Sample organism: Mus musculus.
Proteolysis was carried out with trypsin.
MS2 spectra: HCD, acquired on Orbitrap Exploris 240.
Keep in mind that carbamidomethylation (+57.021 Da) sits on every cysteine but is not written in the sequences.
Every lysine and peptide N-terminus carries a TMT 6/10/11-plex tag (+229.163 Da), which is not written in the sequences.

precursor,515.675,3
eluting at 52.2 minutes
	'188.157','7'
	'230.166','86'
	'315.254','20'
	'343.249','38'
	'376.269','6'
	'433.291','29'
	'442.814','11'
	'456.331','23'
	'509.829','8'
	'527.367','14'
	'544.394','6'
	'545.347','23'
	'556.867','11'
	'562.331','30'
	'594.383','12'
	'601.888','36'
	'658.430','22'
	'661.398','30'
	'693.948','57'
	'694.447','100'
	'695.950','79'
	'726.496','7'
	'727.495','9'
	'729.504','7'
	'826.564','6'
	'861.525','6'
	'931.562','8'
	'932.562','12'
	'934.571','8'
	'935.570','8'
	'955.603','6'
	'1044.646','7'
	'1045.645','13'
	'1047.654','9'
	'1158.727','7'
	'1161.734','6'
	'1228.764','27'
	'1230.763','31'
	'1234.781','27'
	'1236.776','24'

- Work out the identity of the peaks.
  {"376.269": "y1 +K", "433.291": "y2 +G", "562.331": "y3 +E", "661.398": "y4 +V", "509.829": "y5++ +K", "545.347": "y6++ +A", "601.888": "y7++ +I", "343.249": "b1 +L", "456.331": "b2 +I", "527.367": "b3 +A", "442.814": "b4++ +K", "556.867": "b6++ +VE", "315.254": "a1", "230.166": "cleaved tag"}

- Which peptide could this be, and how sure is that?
  LIAKVEGK (prob. 99%)

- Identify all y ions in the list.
  y1, y2, y3, y4, y5, y6 and y7.

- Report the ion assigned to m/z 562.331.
  m/z 562.331 is due to y3, that is, the last 3 residues (EGK), charge 1+.

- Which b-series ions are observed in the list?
  b1, b2, b3, b4 and b6.

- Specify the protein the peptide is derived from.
  Eukaryotic translation initiation factor 5 (Eif5, P59325), residues 21 to 28.